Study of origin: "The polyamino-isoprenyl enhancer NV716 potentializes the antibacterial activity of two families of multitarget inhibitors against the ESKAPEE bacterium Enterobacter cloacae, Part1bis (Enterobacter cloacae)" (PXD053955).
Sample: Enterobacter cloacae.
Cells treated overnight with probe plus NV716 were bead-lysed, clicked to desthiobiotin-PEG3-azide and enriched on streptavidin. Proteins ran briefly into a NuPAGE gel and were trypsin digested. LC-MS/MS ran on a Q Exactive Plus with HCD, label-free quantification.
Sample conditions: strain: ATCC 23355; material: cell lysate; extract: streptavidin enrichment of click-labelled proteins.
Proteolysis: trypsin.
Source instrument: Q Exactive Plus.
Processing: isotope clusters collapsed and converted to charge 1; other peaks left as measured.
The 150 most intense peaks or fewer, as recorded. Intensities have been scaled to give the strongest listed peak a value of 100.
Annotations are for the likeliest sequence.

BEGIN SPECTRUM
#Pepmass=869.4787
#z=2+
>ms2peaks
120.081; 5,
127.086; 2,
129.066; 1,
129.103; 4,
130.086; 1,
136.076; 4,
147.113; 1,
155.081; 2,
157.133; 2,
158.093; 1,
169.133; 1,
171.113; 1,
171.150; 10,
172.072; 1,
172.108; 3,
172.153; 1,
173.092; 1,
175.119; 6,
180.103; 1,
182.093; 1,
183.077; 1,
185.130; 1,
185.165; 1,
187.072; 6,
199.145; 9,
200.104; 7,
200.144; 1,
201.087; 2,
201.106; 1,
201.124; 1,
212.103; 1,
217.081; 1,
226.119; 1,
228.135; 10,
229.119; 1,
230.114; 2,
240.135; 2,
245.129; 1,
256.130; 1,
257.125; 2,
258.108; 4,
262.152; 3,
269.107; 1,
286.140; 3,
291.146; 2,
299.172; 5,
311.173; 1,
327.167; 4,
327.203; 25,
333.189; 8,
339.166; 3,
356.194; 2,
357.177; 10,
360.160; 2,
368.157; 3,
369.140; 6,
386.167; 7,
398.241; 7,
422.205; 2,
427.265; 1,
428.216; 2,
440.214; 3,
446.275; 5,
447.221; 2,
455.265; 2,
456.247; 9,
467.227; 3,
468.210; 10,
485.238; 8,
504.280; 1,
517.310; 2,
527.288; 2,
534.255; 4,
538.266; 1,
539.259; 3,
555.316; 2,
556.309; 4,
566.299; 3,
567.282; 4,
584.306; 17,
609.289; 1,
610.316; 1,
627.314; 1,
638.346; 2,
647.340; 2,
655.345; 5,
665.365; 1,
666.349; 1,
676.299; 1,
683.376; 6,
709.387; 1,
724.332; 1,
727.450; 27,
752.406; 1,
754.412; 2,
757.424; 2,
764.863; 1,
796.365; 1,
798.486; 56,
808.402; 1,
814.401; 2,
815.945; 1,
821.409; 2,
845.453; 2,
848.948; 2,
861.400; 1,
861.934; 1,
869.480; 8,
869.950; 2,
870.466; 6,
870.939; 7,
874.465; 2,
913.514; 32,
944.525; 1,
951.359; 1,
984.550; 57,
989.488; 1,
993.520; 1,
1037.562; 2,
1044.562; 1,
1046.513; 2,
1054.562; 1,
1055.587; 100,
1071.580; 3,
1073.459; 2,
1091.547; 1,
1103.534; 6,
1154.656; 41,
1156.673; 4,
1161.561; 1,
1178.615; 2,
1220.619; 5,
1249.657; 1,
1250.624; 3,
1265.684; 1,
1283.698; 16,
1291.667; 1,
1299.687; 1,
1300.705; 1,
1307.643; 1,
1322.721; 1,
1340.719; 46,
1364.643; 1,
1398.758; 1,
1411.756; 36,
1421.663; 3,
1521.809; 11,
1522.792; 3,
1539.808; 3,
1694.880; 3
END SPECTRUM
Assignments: 129.07 -> internal-AG, 157.13 -> internal-LA-CO, 158.09 -> y1-NH3, 171.11 -> internal-VA, 171.15 -> a2, 172.11 -> internal-QA-CO, 172.15 -> a2 M+1, 175.12 -> y1, 185.13 -> internal-LA, 187.07 -> internal-GE, 199.15 -> b2, 200.10 -> internal-QA, 201.11 -> internal-QA M+1, 201.12 -> internal-EV-CO, 228.14 -> internal-VQ, 229.12 -> internal-EV, 257.13 -> internal-QAG, 258.11 -> internal-AGE, 262.15 -> y2, 286.14 -> internal-GEV, 299.17 -> internal-VQA, 327.20 -> b3, 333.19 -> y3, 356.19 -> internal-VQAG, 357.18 -> internal-AGEV, 386.17 -> internal-QAGE, 398.24 -> b4, 427.27 -> a5, 446.28 -> y4, 455.27 -> b5, 517.31 -> y5, 556.31 -> a6, 566.30 -> b6-H2O, 567.28 -> b6-NH3, 584.31 -> b6, 665.37 -> b7-H2O, 666.35 -> b7-NH3, 683.38 -> b7, 727.45 -> y7, 754.41 -> b8, 798.49 -> y8, 869.48 -> prec++, 913.51 -> y9, 984.55 -> y10, 1055.59 -> y11, 1091.55 -> b12-NH3, 1154.66 -> y12, 1265.68 -> y13-H2O, 1283.70 -> y13, 1322.72 -> y14-H2O, 1340.72 -> y14, 1411.76 -> y15, 1521.81 -> y16-H2O, 1522.79 -> y16-NH3, 1539.81 -> y16
Proposed peptides:
1. VVQAGEVAADAPLALASR, probability 0.99
Theoretical neutral mass: 1736.9421 Da
Precursor mass error: +0.4 ppm
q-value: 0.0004
Source protein: 6-N-hydroxylaminopurine resistance protein (yiiM, A0A7H8UBA4)
Location: 148-165
Organism: Enterobacter cloacae
Precursor neutral mass: 1736.943 Da
Stretches of unproven order: P12-L13